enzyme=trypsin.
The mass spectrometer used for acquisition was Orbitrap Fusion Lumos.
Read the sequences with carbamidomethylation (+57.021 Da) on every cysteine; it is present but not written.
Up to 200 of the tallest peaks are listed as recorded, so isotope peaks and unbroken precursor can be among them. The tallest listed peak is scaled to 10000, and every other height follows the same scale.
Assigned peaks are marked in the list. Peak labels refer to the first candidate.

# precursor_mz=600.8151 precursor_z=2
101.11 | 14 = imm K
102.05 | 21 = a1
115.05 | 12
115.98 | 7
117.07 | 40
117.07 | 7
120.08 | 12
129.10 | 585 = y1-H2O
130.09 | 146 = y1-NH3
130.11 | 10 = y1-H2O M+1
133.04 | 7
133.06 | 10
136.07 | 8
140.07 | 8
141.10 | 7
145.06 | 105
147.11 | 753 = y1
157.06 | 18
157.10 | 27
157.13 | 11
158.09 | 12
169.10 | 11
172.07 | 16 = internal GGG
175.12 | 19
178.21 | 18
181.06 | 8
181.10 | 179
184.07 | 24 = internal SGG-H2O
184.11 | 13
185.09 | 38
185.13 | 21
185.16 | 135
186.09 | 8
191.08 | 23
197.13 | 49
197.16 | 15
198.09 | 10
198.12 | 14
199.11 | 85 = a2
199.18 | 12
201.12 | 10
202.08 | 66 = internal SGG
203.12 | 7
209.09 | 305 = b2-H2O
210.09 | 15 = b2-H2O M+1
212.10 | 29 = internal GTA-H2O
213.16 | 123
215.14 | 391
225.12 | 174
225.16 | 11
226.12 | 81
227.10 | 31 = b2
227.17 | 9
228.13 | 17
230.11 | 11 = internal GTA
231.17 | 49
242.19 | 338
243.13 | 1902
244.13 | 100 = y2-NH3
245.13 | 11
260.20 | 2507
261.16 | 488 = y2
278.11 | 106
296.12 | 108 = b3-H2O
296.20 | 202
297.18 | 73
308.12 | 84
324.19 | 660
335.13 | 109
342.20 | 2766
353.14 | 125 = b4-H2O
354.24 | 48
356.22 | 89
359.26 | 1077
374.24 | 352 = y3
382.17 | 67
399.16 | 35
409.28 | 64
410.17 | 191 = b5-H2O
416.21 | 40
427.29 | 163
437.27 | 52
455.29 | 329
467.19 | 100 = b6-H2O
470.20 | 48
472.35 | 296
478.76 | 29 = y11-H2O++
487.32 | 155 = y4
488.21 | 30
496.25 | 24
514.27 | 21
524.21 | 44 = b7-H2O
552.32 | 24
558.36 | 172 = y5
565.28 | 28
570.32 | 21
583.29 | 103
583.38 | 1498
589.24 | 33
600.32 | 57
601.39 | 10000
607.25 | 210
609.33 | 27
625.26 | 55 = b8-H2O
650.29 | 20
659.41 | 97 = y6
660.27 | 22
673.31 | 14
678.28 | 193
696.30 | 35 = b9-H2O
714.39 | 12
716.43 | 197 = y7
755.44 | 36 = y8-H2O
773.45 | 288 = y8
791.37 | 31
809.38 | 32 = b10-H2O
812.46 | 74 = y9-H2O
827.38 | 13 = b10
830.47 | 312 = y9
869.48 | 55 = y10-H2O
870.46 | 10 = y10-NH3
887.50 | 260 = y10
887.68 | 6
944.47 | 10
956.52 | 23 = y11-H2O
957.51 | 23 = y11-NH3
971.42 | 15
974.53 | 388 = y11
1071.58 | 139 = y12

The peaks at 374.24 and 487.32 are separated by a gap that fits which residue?
Observed difference: 113.08. Matching residue: leucine or isoleucine (L/I). Residue mass: 113.08.

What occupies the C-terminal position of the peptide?
Lysine, i.e. K.

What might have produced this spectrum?
EPSGGGGTALLNK
Confidence: almost certain
Next best: none in contention